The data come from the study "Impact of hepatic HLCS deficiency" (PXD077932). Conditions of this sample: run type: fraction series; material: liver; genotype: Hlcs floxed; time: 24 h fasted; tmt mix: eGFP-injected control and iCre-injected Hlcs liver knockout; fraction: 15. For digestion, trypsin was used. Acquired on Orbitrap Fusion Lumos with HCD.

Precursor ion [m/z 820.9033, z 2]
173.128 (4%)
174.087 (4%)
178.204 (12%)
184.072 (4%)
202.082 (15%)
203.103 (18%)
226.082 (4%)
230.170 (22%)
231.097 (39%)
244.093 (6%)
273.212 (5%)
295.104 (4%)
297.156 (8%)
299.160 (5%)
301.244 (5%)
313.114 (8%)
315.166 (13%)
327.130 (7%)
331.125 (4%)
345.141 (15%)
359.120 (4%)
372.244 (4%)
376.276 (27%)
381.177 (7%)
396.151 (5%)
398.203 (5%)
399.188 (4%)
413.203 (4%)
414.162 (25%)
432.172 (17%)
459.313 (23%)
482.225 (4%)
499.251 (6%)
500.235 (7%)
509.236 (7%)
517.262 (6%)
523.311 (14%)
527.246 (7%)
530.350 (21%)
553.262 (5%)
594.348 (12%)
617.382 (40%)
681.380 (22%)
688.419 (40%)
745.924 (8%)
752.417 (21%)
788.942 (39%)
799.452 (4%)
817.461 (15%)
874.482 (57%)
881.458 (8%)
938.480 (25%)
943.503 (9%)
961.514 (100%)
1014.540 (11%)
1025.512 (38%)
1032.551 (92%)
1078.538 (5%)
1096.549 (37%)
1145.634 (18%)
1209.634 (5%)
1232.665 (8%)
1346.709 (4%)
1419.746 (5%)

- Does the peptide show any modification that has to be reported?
  Yes, list oxidation on M13 and a TMT 6/10/11-plex tag on K14.

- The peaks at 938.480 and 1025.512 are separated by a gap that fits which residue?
  Taking the difference yields 87.032, in agreement with serine (S), residue mass 87.032.

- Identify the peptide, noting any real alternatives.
  TENSLASGEASAM[+15.9949]K[+229.1629]
How sure: high
Other candidates: none

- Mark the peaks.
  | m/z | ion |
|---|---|
| 961.51 | y8-CH4SO |
| 1032.55 | y9-CH4SO |
| 874.48 | y7-CH4SO |
| 688.42 | y5-CH4SO |
| 617.38 | y4-CH4SO |
| 231.10 | b2 |
| 1025.51 | y8 |
| 1096.55 | y9 |
| 376.28 | y1 |
| 938.48 | y7 |
| 414.16 | b4-H2O |
| 459.31 | y2-CH4SO |
| 230.17 | whole tag |
| 681.38 | y4 |
| 530.35 | y3-CH4SO |
| 752.42 | y5 |
| 1145.63 | y10-CH4SO |
| 203.10 | a2 |
| 432.17 | b4 |
| 345.14 | b3 |
| 817.46 | y6-CH4SO |
| 523.31 | y2 |
| 315.17 | int NSL |
| 594.35 | y3 |
| 297.16 | int NSL-H2O |
| 313.11 | int ENS-H2O |
| 1232.67 | y11-CH4SO |
| 881.46 | y6 |
| 327.13 | b3-H2O |
| 527.25 | b5-H2O |
| 1209.63 | y10 |
| 1078.54 | y9-H2O |
| 1346.71 | y12-CH4SO |
| 331.13 | int ENS |

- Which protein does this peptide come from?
  Spliceosome associated factor 3, U4/U6 recycling protein (Sart3, Q9JLI8), residues 648 to 661.

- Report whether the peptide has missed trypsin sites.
  No.